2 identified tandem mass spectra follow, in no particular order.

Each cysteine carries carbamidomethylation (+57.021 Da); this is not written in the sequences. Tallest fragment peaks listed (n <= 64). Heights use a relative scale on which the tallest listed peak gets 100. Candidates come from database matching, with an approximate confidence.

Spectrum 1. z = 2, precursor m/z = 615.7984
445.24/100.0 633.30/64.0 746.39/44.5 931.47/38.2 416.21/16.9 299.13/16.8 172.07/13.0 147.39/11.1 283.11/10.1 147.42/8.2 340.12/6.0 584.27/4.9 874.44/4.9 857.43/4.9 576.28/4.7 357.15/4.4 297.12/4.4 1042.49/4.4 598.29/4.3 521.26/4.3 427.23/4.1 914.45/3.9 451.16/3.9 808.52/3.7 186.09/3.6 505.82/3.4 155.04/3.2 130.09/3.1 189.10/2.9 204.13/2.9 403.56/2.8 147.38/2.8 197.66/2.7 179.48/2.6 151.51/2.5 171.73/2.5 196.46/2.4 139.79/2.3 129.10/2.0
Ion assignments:
mz,ion
445.24,y4+
576.28,y5+
633.30,y6+
746.39,y7+
874.44,y8+
931.47,y9+
172.07,b2+
357.15,b4+
598.29,b6+
129.10,y1-H2O+
130.09,y1-NH3+
427.23,y4-H2O+
857.43,y8-NH3+
1042.49,y10-NH3+
155.04,b2-NH3+
283.11,b3-NH3+
340.12,b4-NH3+
186.09,internal QG
299.13,internal P[Oxidation]GQ
Suggested sequence: GNQGQIGMP[Oxidation]GQK
Reliability: 0.90
Lower-ranked matches: GNQGQIGM[Oxidation]PGQK 0.10
Formula: C49H83N17O18S | Theoretical neutral mass: 1229.5823 Da | Precursor error: -0.0 ppm | Protein: Collagen alpha-1(IV) chain (LOC113501210, A0A7E5WBL6) | Location: 733-744 | Observed mass: 1229.582 Da

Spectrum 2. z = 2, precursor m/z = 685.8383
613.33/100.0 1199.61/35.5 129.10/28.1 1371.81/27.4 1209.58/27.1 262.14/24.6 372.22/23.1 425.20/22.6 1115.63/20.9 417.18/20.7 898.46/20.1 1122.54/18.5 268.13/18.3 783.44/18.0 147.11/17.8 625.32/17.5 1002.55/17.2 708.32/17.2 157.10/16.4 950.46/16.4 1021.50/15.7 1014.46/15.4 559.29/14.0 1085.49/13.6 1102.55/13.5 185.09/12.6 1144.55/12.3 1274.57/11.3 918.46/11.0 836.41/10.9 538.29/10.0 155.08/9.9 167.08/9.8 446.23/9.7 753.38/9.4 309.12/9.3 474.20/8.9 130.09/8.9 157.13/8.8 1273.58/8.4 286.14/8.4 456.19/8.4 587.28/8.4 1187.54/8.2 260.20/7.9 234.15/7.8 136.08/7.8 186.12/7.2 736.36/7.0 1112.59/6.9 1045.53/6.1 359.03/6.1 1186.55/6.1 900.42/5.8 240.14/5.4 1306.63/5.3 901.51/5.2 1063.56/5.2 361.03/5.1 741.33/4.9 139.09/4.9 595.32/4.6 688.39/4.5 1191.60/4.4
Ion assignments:
mz,ion
147.11,y1+
372.22,y4+
613.33,y7+
783.44,y9+
898.46,y10+
1045.53,y11+
1102.55,y12+
1199.61,y13+
129.10,y1-H2O+
130.09,y1-NH3+
595.32,y7-H2O+
309.12,b4-NH3+
456.19,b5-NH3+
741.33,b8-NH3+
286.14,internal DGI
417.18,internal PGFD
474.20,internal PGFDG
587.28,internal PGFDGI
Suggested sequence: GNPGFDGIPGSPGAK
Reliability: 0.99
Formula: C60H91N17O20 | Theoretical neutral mass: 1369.6626 Da | Precursor error: -0.4 ppm | Protein: Collagen alpha-1(IV) chain (LOC113501210, A0A7E5WBL6) | Location: 603-617 | Observed mass: 1369.662 Da

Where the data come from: Species in the dataset: Spodoptera frugiperda and Trichoplusia ni. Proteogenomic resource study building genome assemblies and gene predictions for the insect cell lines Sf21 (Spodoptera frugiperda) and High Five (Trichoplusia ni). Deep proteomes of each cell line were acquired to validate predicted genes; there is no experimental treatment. The protease here was trypsin. Where isotope peaks gave a fragment's charge, it was converted to its singly charged m/z.